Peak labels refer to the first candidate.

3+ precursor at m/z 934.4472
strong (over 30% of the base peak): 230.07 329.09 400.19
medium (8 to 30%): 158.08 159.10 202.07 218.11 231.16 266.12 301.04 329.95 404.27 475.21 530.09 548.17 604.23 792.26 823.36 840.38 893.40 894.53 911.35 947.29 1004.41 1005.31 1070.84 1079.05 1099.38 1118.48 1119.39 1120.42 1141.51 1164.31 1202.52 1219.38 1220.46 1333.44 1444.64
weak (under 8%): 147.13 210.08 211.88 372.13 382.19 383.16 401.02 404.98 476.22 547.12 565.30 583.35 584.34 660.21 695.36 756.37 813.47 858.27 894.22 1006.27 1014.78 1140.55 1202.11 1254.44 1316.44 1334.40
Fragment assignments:
y1 +K 147.13
y2 +A 218.11
y3 +W 404.27
y4 +A 475.21
y5 +E 604.23
y8 +NND 947.29
y9 +G 1004.41
y10 +N 1118.48
y11 +T 1219.38
y12 +N 1333.44
y18++ 1014.78
y23+++ 858.27
b2 +[+57.0215]-GD 230.07
b3 +V 329.09
b4 +A 400.19
b5 +F 547.12
b8 +VKH 911.35
b10 +QT 1140.55
b14++ 792.26
b20++ 1099.38
b21++ +E 1164.31
y11-NH3 1202.52
y12-NH3 1316.44
b4-H2O 382.19
b4-NH3 383.16
b7-H2O 756.37
b8-H2O 893.40
a2 202.07
a3 301.04
a4 372.13
immonium W 159.10
b4 13C 401.02
y4 13C 476.22
b8-H2O 13C 894.22
y10 13C 1119.39
y12 13C 1334.40
Assignment: [+57.0215]-GDVAFVKHQTVTQNTNGNNDEAWAK, 65%; or GD[+57.0215]VAFVKHQTVTQNTNGNNDEAWAK, 10%; or other, 25%
The peaks do not settle the modification site.
Precursor neutral mass: 2800.320 Da

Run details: Digestion was done with trypsin. The data were collected using HCD fragmentation. Fragment m/z values are accurate only to about 0.5.